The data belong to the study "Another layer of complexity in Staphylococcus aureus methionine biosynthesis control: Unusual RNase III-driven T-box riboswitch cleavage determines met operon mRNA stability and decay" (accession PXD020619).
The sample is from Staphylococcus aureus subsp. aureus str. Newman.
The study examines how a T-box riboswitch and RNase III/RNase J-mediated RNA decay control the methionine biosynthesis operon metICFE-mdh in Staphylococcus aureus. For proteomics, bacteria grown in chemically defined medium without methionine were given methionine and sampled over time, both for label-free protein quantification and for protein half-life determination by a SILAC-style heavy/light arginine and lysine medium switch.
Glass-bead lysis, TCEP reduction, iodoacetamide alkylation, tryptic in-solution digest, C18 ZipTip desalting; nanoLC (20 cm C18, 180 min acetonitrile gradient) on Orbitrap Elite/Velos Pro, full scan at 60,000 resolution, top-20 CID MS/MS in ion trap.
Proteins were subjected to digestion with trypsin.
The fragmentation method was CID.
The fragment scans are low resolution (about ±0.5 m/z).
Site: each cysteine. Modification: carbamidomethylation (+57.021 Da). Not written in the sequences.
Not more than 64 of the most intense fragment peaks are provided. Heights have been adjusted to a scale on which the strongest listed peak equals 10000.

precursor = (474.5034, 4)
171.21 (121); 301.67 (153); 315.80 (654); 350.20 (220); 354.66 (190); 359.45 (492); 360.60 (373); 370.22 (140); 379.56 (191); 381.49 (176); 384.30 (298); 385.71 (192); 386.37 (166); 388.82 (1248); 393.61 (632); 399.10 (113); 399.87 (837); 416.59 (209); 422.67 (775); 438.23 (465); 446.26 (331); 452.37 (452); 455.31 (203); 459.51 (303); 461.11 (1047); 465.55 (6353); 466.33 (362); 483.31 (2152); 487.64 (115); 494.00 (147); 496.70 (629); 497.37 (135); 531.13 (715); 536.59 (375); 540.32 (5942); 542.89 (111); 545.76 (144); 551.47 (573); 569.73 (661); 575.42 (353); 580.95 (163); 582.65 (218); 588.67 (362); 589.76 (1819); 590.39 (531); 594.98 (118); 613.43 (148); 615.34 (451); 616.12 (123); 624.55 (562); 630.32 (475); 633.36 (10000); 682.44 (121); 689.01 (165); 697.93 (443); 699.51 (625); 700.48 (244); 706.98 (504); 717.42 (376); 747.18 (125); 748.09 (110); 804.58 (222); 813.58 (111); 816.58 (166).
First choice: LGVNVFSVSTDTHFVHK(+8.01)
Reliability: 0.99
PTMs: a heavy SILAC label on K17
Calculated mass: 1893.9828 Da
Backbone bonds with an ion: 7 of 16
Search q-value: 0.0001
Protein's organism: Staphylococcus aureus
Precursor neutral mass: 1893.984 Da
Fragment matches:
171.21 (121) = unknown; 301.67 (153) = unknown; 315.80 (654) = unknown; 350.20 (220) = unknown; 354.66 (190) = unknown; 359.45 (492) = unknown; 360.60 (373) = unknown; 370.22 (140) = unknown; 379.56 (191) = unknown; 381.49 (176) = unknown; 384.30 (298) = b4; 385.71 (192) = unknown; 386.37 (166) = unknown; 388.82 (1248) = y6(2+); 393.61 (632) = unknown; 399.10 (113) = unknown; 399.87 (837) = b8-H2O(2+); 416.59 (209) = unknown; 422.67 (775) = unknown; 438.23 (465) = unknown; 446.26 (331) = unknown; 452.37 (452) = b9(2+); 455.31 (203) = unknown; 459.51 (303) = unknown; 461.11 (1047) = unknown; 465.55 (6353) = unknown; 466.33 (362) = unknown; 483.31 (2152) = b5; 487.64 (115) = unknown; 494.00 (147) = unknown; 496.70 (629) = unknown; 497.37 (135) = unknown; 531.13 (715) = unknown; 536.59 (375) = unknown; 540.32 (5942) = y9(2+); 542.89 (111) = unknown; 545.76 (144) = unknown; 551.47 (573) = unknown; 569.73 (661) = unknown; 575.42 (353) = unknown; 580.95 (163) = unknown; 582.65 (218) = unknown; 588.67 (362) = unknown; 589.76 (1819) = y10(2+); 590.39 (531) = unknown; 594.98 (118) = unknown; 613.43 (148) = unknown; 615.34 (451) = unknown; 616.12 (123) = unknown; 624.55 (562) = unknown; 630.32 (475) = b6; 633.36 (10000) = y11(2+); 682.44 (121) = unknown; 689.01 (165) = unknown; 697.93 (443) = unknown; 699.51 (625) = unknown; 700.48 (244) = unknown; 706.98 (504) = y12(2+); 717.42 (376) = b7; 747.18 (125) = unknown; 748.09 (110) = unknown; 804.58 (222) = unknown; 813.58 (111) = unknown; 816.58 (166) = unknown.